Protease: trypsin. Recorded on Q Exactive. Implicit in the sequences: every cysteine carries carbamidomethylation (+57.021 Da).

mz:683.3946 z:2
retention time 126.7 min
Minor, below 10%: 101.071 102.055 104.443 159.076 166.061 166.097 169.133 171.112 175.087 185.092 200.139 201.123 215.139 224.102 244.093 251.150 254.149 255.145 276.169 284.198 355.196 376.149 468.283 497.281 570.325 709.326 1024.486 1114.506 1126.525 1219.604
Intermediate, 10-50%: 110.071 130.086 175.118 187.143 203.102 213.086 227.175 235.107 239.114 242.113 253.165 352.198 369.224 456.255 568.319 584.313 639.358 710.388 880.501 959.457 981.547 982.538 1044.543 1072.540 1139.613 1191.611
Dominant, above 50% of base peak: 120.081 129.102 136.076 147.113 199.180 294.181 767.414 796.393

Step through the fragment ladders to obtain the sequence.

Neutral mass 1364.775 Da (precursor m/z 683.3946, 2+).

y ladder as read from the C-terminus, with water plus a proton (19.018) as the base:
y1 175.118: +156.100 = R
y3 369.224: +194.106 = a gap consistent with P + P
y4 497.281: +128.057 = Q
y5 568.319: +71.038 = A
y6 639.358: +71.039 = A
y7 710.388: +71.030 = A
y8 767.414: +57.026 = G
y9 880.501: +113.087 = L/I
y10 981.547: +101.046 = T
y12 1139.613: +158.066 = a gap, perhaps A + S, or G + T
From the final y ion to the full peptide (MH+): 226.17 = a gap consistent with L/I + L/I

Starting from a proton (1.007), the b series reads from the N-terminus:
b2 227.175: +226.168 = a gap consistent with L/I + L/I
b3 284.198: +57.023 = G

The complement of y 981.547 lies 101.04 from b 284.198: T

Together the steps give [226.168]GTTLGAAAQ[194.106]R, with each open stretch written as its mass. L is written for L/I.

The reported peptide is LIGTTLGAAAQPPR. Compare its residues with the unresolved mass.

226.168 = LI (calculated 226.168)
194.106 = PP (calculated 194.106)
Peptide mass: 1364.778 Da (calculated).

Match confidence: firm
Explained peaks:
175.118 → y1
369.224 → y3
497.281 → y4
568.319 → y5
639.358 → y6
710.388 → y7
767.414 → y8
880.501 → y9
981.547 → y10
1139.613 → y12
227.175 → b2
284.198 → b3
255.145 → y2-NH3
352.198 → y3-NH3
468.283 → b5-H2O
199.180 → a2
101.071 → imm(Q)